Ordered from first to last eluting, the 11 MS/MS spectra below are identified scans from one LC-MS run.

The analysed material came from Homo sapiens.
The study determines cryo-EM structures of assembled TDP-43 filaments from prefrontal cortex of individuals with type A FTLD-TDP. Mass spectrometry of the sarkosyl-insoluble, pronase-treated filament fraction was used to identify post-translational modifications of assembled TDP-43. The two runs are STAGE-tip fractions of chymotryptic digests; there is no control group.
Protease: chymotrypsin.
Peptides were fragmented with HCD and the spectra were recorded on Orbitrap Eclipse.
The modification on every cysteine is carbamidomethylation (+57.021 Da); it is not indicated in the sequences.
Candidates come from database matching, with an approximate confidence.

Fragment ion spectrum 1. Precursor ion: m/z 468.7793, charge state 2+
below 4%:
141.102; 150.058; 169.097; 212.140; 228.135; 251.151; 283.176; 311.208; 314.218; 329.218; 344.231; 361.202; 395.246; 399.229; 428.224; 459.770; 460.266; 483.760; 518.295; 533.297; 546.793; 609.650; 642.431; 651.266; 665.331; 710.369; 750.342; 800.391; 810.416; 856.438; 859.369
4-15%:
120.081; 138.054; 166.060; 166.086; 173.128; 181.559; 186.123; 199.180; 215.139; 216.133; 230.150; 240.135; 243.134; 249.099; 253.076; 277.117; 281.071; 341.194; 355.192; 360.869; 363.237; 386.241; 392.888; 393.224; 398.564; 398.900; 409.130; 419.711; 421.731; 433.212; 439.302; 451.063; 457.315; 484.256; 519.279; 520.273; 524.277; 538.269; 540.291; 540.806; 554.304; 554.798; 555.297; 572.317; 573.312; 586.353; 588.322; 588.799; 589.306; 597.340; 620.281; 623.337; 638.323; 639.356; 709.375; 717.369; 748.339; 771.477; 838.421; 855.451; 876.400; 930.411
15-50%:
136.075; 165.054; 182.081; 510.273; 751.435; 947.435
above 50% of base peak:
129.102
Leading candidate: GKKSKLEF [highly likely]
Theoretical neutral mass: 935.5440 Da
Explained peaks: imm F (120.081), y1 (166.086), b2-NH3 (169.097), b2 (186.123), y2-H2O (277.117), b3 (314.218), b7²⁺ (386.241), precursor-H2O²⁺ (459.770), precursor-NH3²⁺ (460.266), y4-H2O (518.295), y4-NH3 (519.279), y5 (623.337), b6 (642.431), y6 (751.435), b7 (771.477)

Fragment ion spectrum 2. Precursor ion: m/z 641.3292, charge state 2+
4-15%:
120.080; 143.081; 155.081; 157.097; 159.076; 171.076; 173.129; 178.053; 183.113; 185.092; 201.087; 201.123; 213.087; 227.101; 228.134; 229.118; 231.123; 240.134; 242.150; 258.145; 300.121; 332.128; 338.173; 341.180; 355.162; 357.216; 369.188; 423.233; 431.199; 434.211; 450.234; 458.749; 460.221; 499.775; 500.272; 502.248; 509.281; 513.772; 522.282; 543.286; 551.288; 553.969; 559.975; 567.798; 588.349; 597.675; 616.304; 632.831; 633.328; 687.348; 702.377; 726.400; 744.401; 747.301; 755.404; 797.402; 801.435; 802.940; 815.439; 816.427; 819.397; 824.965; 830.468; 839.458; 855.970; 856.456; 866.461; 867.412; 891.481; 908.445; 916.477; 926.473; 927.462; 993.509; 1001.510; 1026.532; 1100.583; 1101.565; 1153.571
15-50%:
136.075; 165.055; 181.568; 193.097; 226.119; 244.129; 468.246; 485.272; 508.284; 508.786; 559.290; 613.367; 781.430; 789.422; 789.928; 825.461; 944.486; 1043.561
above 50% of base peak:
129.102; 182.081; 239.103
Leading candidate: KDLQKMAEVGY [almost certain]
Theoretical neutral mass: 1280.6435 Da
Protein match: cGMP-dependent 3',5'-cyclic phosphodiesterase (PDE2A, O00408)
Explained peaks: imm Y (136.075), y1 (182.081), b2-H2O (226.119), b2-NH3 (227.101), y2 (239.103), b2 (244.129), int. MAE (332.128), y3 (338.173), b3 (357.216), int. MAEV (431.199), int. KMAE (460.221), b4-NH3 (468.246), b4 (485.272), b9-NH3²⁺ (513.772), b9²⁺ (522.282), b5 (613.367), b6-H2O (726.400), b6 (744.401), y7 (797.402), b7 (815.439), b8-H2O (926.473), b8-NH3 (927.462), b8 (944.486), b9-NH3 (1026.532), b9 (1043.561), b10 (1100.583), y10 (1153.571)

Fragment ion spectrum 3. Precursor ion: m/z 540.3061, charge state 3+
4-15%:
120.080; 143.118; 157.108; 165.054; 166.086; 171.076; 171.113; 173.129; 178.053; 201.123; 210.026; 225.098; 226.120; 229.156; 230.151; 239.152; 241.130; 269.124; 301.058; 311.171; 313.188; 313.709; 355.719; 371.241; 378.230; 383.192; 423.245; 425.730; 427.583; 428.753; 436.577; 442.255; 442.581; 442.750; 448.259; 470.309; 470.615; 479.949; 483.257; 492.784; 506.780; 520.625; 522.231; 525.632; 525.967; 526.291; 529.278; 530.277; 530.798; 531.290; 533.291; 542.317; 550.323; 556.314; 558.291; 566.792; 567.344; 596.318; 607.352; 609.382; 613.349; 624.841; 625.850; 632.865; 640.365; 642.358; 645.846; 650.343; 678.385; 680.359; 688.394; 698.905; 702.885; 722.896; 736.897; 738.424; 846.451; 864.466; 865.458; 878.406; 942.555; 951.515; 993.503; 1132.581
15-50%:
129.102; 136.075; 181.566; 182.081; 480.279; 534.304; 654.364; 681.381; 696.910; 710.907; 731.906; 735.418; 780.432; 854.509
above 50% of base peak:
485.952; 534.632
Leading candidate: RTIVREEGAVRGLY [almost certain]
Theoretical neutral mass: 1617.8951 Da
Protein match: Mitochondrial coenzyme A transporter SLC25A42 (SLC25A42, Q86VD7)
Explained peaks: imm Y (136.075), y1 (182.081), b2-NH3 (241.130), b5²⁺ (313.709), b3 (371.241), b6²⁺ (378.230), b7²⁺ (442.750), b4 (470.309), b9²⁺ (506.780), precursor-H2O³⁺ (534.304), precursor-NH3³⁺ (534.632), b10²⁺ (556.314), y10-NH3²⁺ (566.792), y5 (607.352), b5-NH3 (609.382), y11²⁺ (624.841), b11-NH3²⁺ (625.850), b12-NH3²⁺ (654.364), y6 (678.385), y12²⁺ (681.381), b13-NH3²⁺ (710.907), y13-H2O²⁺ (722.896), y13²⁺ (731.906), y7 (735.418), b6-NH3 (738.424), y8-H2O (846.451), y8 (864.466), y9 (993.503), y10-NH3 (1132.581)

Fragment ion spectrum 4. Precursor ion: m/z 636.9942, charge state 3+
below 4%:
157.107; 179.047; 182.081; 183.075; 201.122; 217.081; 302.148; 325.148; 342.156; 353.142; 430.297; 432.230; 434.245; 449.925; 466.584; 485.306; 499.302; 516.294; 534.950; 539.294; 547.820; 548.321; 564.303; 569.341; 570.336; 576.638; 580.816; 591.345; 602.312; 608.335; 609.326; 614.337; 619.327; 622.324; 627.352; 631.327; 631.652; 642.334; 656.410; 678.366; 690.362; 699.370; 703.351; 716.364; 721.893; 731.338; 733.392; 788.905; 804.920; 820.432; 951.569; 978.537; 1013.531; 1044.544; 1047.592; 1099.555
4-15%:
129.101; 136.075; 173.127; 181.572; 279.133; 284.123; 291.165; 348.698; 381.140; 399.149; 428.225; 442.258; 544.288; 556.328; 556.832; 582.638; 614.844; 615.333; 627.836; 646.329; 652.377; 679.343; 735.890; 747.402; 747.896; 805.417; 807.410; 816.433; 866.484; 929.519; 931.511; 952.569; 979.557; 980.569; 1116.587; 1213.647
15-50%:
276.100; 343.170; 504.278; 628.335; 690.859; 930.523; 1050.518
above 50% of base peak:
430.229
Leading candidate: [-17.0265]-QATDLPARVDGRPRNPY [almost certain]
Theoretical neutral mass: 1907.9602 Da
Protein match: Regulating synaptic membrane exocytosis protein 1 (RIMS1, Q86UR5)
Explained peaks: imm Y (136.075), y1 (182.081), b2 (183.075), y2 (279.133), b3 (284.123), b4-H2O (381.140), b4 (399.149), int. RVDG (428.225), y7²⁺ (430.229), int. PARVD (539.294), y10²⁺ (615.333), y11-NH3²⁺ (642.334), y5 (646.329), y12-H2O²⁺ (690.362), y12-NH3²⁺ (690.859), y12²⁺ (699.370), y13-NH3²⁺ (747.402), y14-NH3²⁺ (804.920), y14-NH3²⁺ iso1 (805.417), b15-NH3²⁺ (807.410), b10 (1050.518)

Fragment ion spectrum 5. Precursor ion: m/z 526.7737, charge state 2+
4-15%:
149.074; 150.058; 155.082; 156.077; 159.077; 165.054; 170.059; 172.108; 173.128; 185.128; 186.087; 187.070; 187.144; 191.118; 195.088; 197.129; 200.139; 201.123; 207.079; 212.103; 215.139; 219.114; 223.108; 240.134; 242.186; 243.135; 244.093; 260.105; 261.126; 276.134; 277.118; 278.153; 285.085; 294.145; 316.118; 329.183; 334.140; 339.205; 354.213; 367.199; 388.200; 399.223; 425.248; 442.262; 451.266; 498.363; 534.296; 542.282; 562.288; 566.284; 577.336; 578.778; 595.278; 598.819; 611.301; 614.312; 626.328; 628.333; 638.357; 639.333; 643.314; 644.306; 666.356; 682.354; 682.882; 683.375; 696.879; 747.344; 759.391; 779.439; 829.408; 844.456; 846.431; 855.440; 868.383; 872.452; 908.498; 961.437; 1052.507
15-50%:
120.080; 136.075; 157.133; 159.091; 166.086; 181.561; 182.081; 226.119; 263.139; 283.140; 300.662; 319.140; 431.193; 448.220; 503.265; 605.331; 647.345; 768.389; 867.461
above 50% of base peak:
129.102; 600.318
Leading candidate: AKELYPGQF [highly likely]
Theoretical neutral mass: 1051.5338 Da
Explained peaks: imm F (120.080), imm Y (136.075), y1 (166.086), b2 (200.139), y2-H2O (276.134), y2-NH3 (277.118), y2 (294.145), b3 (329.183), y3-NH3 (334.140), y4-NH3 (431.193), b4 (442.262), y4 (448.220), a5 (577.336), b5 (605.331), b7 (759.391)

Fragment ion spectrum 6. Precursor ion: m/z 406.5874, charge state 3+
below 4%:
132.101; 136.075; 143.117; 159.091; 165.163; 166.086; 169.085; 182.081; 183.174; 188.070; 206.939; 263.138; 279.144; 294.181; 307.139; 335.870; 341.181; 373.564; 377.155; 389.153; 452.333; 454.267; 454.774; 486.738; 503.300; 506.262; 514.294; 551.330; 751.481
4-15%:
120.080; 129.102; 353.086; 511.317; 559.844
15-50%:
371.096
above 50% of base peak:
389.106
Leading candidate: VPGGRPPVLRGL [highly likely]
Theoretical neutral mass: 1216.7404 Da
Protein match: Protein phosphatase 1 regulatory subunit 3F (PPP1R3F, Q6ZSY5)
Explained peaks: y1 (132.101), y11³⁺ (373.564), y10²⁺ (511.317), y11-NH3²⁺ (551.330), y11²⁺ (559.844), y7 (751.481)

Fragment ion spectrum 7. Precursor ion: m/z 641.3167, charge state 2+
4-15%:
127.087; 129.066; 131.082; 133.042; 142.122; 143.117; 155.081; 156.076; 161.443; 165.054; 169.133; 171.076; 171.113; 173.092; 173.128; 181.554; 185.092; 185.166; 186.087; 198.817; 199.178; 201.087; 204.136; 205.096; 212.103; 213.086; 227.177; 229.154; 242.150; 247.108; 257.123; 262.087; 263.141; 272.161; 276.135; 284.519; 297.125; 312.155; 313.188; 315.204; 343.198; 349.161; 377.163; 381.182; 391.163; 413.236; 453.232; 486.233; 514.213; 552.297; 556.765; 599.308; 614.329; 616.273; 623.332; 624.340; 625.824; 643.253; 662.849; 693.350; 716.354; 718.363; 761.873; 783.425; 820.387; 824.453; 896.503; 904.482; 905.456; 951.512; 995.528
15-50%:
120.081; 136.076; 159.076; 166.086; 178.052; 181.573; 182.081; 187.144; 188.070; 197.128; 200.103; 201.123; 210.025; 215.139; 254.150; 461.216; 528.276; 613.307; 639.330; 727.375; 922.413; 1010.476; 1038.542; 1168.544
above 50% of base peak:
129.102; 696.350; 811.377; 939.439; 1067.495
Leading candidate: LTGAQDGSVRMF [almost certain]
Theoretical neutral mass: 1280.6183 Da
Explained peaks: imm F (120.081), int. GA (129.066), int. TG-CO (131.082), int. TG (159.076), y1 (166.086), a2 (187.144), b2-H2O (197.128), int. AQ (200.103), b2 (215.139), b3-H2O (254.150), int. GAQ (257.123), b3 (272.161), y2 (297.125), a4 (315.204), b4 (343.198), y3 (453.232), y8-H2O²⁺ (461.216), y4 (552.297), y5 (639.330), y6 (696.350), y7 (811.377), y8-NH3 (922.413), y8 (939.439), y9 (1010.476), y10 (1067.495), y11 (1168.544)

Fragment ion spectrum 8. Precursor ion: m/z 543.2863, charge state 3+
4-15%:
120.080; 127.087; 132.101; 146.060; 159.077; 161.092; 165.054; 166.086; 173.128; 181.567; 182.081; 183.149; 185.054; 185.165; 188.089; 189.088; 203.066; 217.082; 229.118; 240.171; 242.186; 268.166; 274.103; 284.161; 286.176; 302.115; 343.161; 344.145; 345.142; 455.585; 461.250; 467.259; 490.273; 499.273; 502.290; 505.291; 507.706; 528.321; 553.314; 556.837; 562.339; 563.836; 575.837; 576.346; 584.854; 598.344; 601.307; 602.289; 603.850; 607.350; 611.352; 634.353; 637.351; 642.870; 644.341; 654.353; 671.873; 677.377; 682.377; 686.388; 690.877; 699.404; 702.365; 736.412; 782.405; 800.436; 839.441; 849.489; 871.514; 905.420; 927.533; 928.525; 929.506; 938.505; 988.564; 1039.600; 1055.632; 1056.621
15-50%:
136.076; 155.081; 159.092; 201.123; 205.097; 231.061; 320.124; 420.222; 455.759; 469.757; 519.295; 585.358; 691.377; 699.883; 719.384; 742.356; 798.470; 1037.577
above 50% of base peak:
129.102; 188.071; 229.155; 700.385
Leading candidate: TSLKSHQGVVIASDW [almost certain]
Theoretical neutral mass: 1626.8366 Da
Protein match: WD repeat-containing protein 37 (WDR37, Q9Y2I8)
Explained peaks: imm W (159.092), a2 (161.092), b2 (189.088), y1 (205.097), b3-H2O (284.161), y2-H2O (302.115), y2 (320.124), b8²⁺ (420.222), b9-NH3²⁺ (461.250), b9²⁺ (469.757), b10²⁺ (519.295), b11²⁺ (575.837), b12²⁺ (611.352), b6 (654.353), b7 (782.405), b8 (839.441), b9 (938.505), b10 (1037.577)

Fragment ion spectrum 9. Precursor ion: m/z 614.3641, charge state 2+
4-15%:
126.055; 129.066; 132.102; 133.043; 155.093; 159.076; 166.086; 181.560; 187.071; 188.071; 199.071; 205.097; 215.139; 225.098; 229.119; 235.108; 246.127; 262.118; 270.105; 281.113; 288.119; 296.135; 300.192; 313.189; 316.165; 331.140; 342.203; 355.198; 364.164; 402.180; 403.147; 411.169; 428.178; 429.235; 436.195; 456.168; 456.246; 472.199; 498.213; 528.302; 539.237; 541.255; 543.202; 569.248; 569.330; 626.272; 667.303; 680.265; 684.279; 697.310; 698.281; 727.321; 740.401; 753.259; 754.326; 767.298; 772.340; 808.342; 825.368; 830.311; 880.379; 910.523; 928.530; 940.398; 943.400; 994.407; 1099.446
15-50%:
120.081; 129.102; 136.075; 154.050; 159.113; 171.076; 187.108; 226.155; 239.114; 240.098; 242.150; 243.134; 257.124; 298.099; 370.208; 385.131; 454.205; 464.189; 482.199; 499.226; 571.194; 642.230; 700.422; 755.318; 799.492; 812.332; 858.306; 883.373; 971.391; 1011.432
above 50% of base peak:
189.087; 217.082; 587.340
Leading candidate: SVIEVLPKETL [almost certain]
Theoretical neutral mass: 1226.7122 Da
Protein match: Serine/threonine-protein phosphatase 4 regulatory subunit 4 (PPP4R4, Q6NUP7)
Explained peaks: y1 (132.102), a2 (159.113), b2 (187.108), y2-H2O (215.139), b3 (300.192), y6-NH3²⁺ (342.203), b4 (429.235), b5 (528.302), y5-H2O (569.330), y5 (587.340), y6 (700.422), y7 (799.492), y8-H2O (910.523), y8 (928.530)

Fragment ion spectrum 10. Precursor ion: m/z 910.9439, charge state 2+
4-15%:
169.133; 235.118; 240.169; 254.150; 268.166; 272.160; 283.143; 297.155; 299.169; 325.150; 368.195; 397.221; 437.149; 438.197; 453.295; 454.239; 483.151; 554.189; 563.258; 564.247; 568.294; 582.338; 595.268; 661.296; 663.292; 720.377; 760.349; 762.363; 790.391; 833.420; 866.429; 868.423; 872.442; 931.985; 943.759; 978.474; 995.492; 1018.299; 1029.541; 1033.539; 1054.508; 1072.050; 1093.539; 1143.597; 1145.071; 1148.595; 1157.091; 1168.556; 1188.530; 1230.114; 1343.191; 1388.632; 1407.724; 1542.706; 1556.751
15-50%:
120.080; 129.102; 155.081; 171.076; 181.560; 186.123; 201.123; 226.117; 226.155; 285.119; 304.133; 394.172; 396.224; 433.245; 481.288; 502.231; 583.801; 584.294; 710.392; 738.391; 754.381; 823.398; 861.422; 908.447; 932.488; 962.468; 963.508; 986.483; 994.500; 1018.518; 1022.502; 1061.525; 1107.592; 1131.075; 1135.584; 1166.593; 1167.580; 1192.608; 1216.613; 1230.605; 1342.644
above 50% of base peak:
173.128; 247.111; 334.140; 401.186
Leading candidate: SIAGGIDNPHVPDDPGIF [highly likely]
Theoretical neutral mass: 1819.8741 Da
Protein match: Disks large homolog 3 (DLG3, Q92796)
Explained peaks: imm F (120.080), a2 (173.128), b2 (201.123), b3-H2O (254.150), b3 (272.160), b5-H2O (368.195), y4 (433.245), y6 (663.292), y7 (760.349), b10 (962.468), y9-H2O (978.474), a11 (1033.539), b11 (1061.525), y10 (1093.539), b14 (1388.632), b16 (1542.706)

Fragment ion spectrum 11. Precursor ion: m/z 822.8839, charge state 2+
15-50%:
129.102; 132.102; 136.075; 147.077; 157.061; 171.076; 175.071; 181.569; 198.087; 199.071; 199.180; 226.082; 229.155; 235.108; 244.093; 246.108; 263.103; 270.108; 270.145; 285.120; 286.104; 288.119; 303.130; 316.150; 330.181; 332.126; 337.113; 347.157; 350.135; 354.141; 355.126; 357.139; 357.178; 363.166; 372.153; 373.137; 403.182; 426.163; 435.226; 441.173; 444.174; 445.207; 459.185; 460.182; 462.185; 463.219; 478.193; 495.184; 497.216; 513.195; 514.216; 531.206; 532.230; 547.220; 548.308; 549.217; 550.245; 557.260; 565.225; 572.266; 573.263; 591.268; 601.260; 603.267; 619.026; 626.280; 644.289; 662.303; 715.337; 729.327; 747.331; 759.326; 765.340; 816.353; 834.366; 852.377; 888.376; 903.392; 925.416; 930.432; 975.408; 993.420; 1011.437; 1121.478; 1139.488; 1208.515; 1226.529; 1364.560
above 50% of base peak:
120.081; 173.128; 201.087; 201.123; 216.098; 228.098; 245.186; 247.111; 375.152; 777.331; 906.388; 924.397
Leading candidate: SSAESSLDFSQSSSLL [almost certain]
Theoretical neutral mass: 1643.7526 Da
Protein match: Neurofilament medium polypeptide (NEFM, P07197)
Explained peaks: imm F (120.081), y1 (132.102), a2 (147.077), b2-H2O (157.061), b2 (175.071), b3-H2O (228.098), y2 (245.186), b3 (246.108), int. SAE-H2O (270.108), int. SQS-H2O (285.120), int. SAE (288.119), int. SQS (303.130), int. SLD (316.150), int. DFS-H2O (332.126), a4 (347.157), int. DFS (350.135), b4-H2O (357.139), int. FSQ (363.166), b4 (375.152), int. SSLD (403.182), b5-H2O (444.174), b5 (462.185), int. SLDF (463.219), int. DFSQ (478.193), b6-H2O (531.206), b6 (549.217), b7-H2O (644.289), b7 (662.303), b8-H2O (759.326), b8 (777.331), b9-H2O (906.388), b9 (924.397), b10-H2O (993.420), b10 (1011.437), b11-H2O (1121.478), b11 (1139.488), b12-H2O (1208.515), b12 (1226.529)